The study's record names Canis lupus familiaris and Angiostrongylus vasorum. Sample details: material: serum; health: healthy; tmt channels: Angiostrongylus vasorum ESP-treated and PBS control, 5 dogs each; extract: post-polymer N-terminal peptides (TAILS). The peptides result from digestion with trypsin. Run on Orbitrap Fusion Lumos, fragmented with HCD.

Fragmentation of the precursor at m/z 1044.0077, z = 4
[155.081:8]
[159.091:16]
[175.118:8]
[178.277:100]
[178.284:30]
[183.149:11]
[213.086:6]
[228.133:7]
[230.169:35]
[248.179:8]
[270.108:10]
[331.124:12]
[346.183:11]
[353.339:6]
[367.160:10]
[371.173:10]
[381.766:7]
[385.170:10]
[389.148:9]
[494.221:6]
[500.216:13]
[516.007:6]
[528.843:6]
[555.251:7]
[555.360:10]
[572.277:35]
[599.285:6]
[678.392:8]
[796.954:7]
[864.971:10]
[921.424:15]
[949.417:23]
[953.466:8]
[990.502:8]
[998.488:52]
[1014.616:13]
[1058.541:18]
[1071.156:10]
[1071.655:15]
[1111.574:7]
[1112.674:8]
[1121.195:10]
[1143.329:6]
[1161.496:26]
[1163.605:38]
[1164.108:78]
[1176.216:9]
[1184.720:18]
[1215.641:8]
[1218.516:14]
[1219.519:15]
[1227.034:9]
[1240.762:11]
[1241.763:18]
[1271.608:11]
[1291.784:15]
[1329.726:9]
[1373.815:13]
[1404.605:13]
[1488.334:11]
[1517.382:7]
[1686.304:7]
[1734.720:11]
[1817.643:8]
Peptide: INFREC[+57.0215]EPDGWTNDIPIC[+57.0215]EVVK[+229.1629]C[+57.0215]LPVTEPENGR (good, 90%)
Modifications: carbamidomethylation on C6, carbamidomethylation on C18, a TMT 6/10/11-plex tag on K22 and carbamidomethylation on C23; Formula: C177[13C]4H283N48[15N]O58S3; Matched intensity: 52%; Bond coverage: 15 of 32; Protein match: Complement factor H (CFH, A0A8C0S2A6); Measured neutral mass: 4172.002 Da; Order not fixed by the main ion series: I1-N2, F3-E7, P8-D9, T12-D14, P16-I17, C18-K22, P25-V26, T27-E28, P29-E30, N31-G32
Ion assignments:
| m/z | ion |
|---|---|
| 1164.108 | y18²⁺ M+1 |
| 998.488 | y9 |
| 1163.605 | y18²⁺ |
| 230.169 | whole tag |
| 572.277 | y5 |
| 1161.496 | b9 |
| 949.417 | b7 |
| 1058.541 | y16²⁺ |
| 159.091 | W immonium |
| 1219.519 | b10 M+1 |
| 921.424 | a7 |
| 1218.516 | b10 |
| 500.216 | PIC[+57.0215]E internal |
| 1404.605 | b11 |
| 331.124 | TND internal |
| 346.183 | y3 |
| 1734.720 | b14 |
| 1271.608 | y11 |
| 371.173 | PIC[+57.0215] internal |
| 270.108 | PDG internal |
| 389.148 | C[+57.0215]EV internal |
| 175.118 | y1 |
| 1686.304 | b26²⁺ |
| 1111.574 | y10 |
| 555.251 | y5-NH3 |
| 228.133 | b2 |
| 599.285 | PIC[+57.0215]EV internal |